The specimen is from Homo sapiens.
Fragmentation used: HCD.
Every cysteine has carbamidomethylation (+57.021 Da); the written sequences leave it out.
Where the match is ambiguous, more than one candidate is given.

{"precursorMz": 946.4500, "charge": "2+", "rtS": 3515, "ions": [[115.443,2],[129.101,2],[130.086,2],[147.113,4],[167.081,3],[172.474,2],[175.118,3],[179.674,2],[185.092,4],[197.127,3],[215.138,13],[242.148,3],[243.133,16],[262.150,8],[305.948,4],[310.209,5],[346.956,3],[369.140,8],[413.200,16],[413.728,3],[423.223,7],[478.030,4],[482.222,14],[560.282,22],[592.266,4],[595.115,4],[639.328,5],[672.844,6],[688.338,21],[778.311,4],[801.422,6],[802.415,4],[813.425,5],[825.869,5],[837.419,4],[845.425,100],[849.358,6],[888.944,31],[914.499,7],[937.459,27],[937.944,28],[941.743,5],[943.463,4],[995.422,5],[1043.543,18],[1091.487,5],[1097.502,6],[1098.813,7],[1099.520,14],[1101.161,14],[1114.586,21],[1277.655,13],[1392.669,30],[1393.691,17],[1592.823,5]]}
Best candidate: DSPSIDYAELLQHFEK (0.99)
Elemental formula: C85H126N20O29 | Calculated mass: 1890.9000 Da | Protein: Protein VAC14 homolog (VAC14, Q08AM6) | Residues: 742-757 | Precursor neutral mass: 1890.885 Da | Order taken from the database: P3-I5, F14-E15
Interpreted peaks:
845.425 y14 2+
888.944 y15 2+
1392.669 y11
937.944 parent-NH3 2+
937.459 parent-H2O 2+
560.282 y4
1114.586 y9
688.338 y5
1043.543 y8
413.200 int. PSID
243.133 int. EL
482.222 b5-H2O
1277.655 y10
215.138 int. EL-CO
369.140 b4-H2O
914.499 y7
423.223 y3
801.422 y6
849.358 b8
1091.487 b10
639.328 y10 2+
147.113 y1
185.092 int. SP
778.311 b7
242.148 int. LQ
167.081 int. SP-H2O
130.086 y1-NH3
129.101 y1-H2O